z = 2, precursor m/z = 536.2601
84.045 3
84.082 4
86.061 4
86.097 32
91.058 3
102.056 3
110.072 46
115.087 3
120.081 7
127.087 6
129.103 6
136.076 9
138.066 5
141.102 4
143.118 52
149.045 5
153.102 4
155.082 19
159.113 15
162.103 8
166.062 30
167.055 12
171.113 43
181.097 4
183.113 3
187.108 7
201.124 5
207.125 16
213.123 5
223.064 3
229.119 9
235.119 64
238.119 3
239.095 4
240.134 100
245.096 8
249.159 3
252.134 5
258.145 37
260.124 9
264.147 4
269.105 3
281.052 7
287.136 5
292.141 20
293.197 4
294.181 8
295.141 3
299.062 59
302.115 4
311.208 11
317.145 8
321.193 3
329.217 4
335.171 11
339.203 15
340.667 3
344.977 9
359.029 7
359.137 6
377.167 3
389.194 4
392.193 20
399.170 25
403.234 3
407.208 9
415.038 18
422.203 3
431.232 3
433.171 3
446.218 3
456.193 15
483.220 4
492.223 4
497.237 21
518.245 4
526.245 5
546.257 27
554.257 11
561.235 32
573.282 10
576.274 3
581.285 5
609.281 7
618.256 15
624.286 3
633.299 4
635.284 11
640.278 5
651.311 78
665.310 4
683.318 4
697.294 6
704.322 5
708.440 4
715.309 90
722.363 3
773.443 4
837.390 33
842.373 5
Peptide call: GISVPGPM[Oxidation]GPSG
Posterior probability: 99%
Competing matches: nothing close
PTMs: oxidation on M8 | Intensity explained: 46% | Bond coverage: 7 of 11 | Protein: Collagen alpha-1(I) chain (COL1A1, P02452) | Residues: 174-185 | Neutral mass: 1070.506 Da
Ions assigned: y3 +PSG 260.124, y4 +G 317.145, y6 +PM[Oxidation] 561.235, y7 +G 618.256, y8 +P 715.309, b2 +GI 171.113, b3 +S 258.145, y6-CH4SO 497.237, y7-CH4SO 554.257, y8-CH4SO 651.311, y8-H2O 697.294, b2-H2O 153.102, b3-H2O 240.134, b4-H2O 339.203, a2 143.118, internal PGP 252.134, internal GPM[Oxidation] 302.115, internal GPM[Oxidation]G 359.137, internal PGPM[Oxidation] 399.170, internal PGPM[Oxidation]G 456.193, imm L/I 86.097

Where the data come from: Sample organism: Homo sapiens. The sample: material: tooth enamel (archaeological remains). Digestion enzyme: none used. The mass spectrometer used for acquisition was Q Exactive.